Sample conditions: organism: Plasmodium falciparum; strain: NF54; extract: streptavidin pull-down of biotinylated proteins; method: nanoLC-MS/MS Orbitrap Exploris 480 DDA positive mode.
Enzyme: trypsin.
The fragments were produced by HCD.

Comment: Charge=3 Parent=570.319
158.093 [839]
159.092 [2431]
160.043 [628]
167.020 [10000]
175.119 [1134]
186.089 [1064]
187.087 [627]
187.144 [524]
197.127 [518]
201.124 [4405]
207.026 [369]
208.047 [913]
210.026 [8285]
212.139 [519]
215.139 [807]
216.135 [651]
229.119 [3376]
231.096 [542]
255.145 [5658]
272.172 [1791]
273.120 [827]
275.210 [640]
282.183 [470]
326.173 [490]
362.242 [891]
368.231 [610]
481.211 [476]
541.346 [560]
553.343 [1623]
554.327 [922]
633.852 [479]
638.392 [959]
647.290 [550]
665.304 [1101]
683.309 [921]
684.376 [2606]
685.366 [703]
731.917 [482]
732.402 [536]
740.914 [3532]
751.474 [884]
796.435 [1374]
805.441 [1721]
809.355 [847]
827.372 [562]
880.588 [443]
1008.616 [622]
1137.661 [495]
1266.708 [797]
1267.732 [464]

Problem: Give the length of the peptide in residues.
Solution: 14 amino acid residues.

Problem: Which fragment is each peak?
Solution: 275.210 y2 +KK, 362.242 y3 +S, 638.392 y5 +YI, 751.474 y6 +L, 1008.616 y8 +EK, 1137.661 y9 +E, 1266.708 y10 +E, 633.852 y10^2, 684.376 y11^2 +T, 740.914 y12^2 +L, 805.441 y13^2 +E, 229.119 b2 +VE, 731.917 y12-H2O^2, 732.402 y12-NH3^2, 796.435 y13-H2O^2, 201.124 a2

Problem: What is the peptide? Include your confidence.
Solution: VELTEEEKLYISKK [99%]

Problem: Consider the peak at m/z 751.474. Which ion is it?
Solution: The signal at m/z 751.474 corresponds to y6, namely the last 6 residues (LYISKK), charge 1+.

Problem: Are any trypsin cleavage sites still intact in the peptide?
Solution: Yes; the enzyme missed 2, after K8 and K13.